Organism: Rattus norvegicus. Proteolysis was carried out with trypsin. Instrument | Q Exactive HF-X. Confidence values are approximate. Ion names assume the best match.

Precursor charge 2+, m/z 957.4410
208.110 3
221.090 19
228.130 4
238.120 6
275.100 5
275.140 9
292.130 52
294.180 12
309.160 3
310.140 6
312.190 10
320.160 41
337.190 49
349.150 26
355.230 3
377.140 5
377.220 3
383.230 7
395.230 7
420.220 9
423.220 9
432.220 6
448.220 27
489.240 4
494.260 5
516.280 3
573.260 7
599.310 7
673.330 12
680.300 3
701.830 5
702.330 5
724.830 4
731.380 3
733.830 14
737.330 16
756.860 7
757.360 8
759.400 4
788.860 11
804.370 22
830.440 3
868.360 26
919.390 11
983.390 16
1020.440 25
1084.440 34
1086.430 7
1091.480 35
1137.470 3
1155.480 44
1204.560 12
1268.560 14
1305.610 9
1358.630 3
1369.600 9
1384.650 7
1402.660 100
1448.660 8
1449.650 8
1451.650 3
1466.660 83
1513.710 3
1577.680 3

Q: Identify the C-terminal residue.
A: R = arginine.

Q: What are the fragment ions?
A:
1402.660: y(13)-64
1466.660: y(13)
292.130: int(YQ)
1155.480: y(10)
320.160: b(3)
1091.480: y(10)-64
1084.440: y(9)
448.220: b(4)
349.150: int(GYQ)
868.360: y(7)
1020.440: y(9)-64
804.370: y(7)-64
221.090: int(GY)
737.330: y(6)
983.390: y(8)
1268.560: y(11)
733.830: y(13)^2
294.180: int(PTL-18)
1204.560: y(11)-64
673.330: y(6)-64
788.860: y(14)-18^2
919.390: y(8)-64
312.190: int(PTL)
1369.600: y(12)
1305.610: y(12)-64
1449.650: y(13)-17
1448.660: y(13)-18
383.230: int(PTLA)
432.220: y(3)
702.330: y(13)-64^2+i
701.830: y(13)-64^2
759.400: b(7)
724.830: y(13)-18^2
1137.470: y(10)-18
680.300: y(5)
1577.680: y(14)-17
830.440: b(8)

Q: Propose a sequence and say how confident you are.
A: VGYQPTLATDMGTM(ox)QER, 99%

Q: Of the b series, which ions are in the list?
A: b3, b4, b7 and b8.

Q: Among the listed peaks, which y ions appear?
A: y3, y5, y6, y7, y8, y9, y10, y11, y12 and y13.

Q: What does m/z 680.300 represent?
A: m/z 680.300 is assigned as y(5), that is, the last 5 residues (TMQER), charge 1+.